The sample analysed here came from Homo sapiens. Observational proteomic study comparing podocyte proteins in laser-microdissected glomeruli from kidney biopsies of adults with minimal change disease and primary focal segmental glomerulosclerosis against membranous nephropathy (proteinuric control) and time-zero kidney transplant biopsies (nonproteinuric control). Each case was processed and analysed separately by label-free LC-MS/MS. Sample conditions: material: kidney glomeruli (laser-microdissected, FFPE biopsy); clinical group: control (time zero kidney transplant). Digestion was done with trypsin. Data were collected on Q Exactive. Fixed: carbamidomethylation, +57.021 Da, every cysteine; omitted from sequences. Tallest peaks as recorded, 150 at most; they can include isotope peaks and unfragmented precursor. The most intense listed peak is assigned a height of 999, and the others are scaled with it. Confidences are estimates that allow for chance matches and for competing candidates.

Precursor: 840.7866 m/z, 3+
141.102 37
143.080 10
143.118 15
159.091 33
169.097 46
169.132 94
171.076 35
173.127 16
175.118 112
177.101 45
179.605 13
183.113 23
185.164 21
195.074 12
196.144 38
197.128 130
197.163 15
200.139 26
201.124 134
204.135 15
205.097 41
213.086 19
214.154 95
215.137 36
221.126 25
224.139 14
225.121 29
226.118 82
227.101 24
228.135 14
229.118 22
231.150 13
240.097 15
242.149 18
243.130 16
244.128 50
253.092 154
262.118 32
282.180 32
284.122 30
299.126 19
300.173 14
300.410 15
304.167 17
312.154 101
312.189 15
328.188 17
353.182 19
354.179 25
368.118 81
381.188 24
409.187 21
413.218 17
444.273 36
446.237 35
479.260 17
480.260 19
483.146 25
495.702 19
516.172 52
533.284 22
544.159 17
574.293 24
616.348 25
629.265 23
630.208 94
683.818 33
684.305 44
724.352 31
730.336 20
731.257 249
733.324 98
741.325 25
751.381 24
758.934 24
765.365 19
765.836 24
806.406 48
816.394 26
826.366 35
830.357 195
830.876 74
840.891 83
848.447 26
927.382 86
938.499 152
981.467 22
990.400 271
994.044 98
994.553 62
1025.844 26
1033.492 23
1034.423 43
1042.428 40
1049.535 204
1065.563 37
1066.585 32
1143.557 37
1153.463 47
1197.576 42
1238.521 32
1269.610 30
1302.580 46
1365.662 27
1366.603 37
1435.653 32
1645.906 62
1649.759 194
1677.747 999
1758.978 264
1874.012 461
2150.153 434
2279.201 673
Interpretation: QIEYIDIERPSTGGLGFSVVALR - 0.90
Calculated monoisotopic mass: 2519.3384 Da | Matched intensity: 31% | Backbone bonds with an ion: 8 of 22 | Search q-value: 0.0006 | Protein match: InaD-like protein (PATJ, Q8NI35) | Organism: Homo sapiens | Order taken from the database: Q1-I2, R9-L22
Annotated peaks: y1 at 175.118 | a2 at 214.154 | b2-H2O at 224.139 | b2-NH3 at 225.121 | int. GGL at 228.135 | b2 at 242.149 | b3-H2O at 353.182 | y15^2 at 758.934 | y19^2 at 994.044 | y19^2 M+1 at 994.553 | y20-H2O^2 at 1066.585 | b9-NH3 at 1143.557 | y16 at 1645.906 | y17 at 1758.978 | y18 at 1874.012 | y20 at 2150.153 | y21 at 2279.201